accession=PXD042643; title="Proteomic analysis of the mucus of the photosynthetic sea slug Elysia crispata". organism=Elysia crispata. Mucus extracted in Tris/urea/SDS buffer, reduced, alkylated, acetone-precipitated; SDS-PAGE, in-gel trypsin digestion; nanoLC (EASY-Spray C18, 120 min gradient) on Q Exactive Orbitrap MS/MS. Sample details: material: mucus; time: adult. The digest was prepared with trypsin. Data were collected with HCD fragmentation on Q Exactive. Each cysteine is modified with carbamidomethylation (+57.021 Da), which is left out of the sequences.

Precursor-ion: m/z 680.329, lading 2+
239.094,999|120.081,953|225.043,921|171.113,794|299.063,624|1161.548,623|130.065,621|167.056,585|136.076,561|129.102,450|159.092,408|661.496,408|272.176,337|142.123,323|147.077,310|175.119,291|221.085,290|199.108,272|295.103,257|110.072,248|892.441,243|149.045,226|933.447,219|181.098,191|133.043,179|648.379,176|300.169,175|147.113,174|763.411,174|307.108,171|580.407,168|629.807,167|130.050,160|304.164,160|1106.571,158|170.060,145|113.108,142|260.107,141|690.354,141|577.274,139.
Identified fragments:
159.092  W immonium
171.113  a2+
175.119  y1+
181.098  b2-H2O+
199.108  b2+
304.164  y2+
577.274  y4+
629.807  y10++
690.354  y5+
933.447  y7+
1161.548  y9+
Peptide matches:
1) TPPMGWLSWER (secure)
Bonds covered: 7 of 10
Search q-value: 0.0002
Protein: Alpha-galactosidase (RRG08_010046, A0AAE1EBF7)
Precursor neutral mass: 1358.643 Da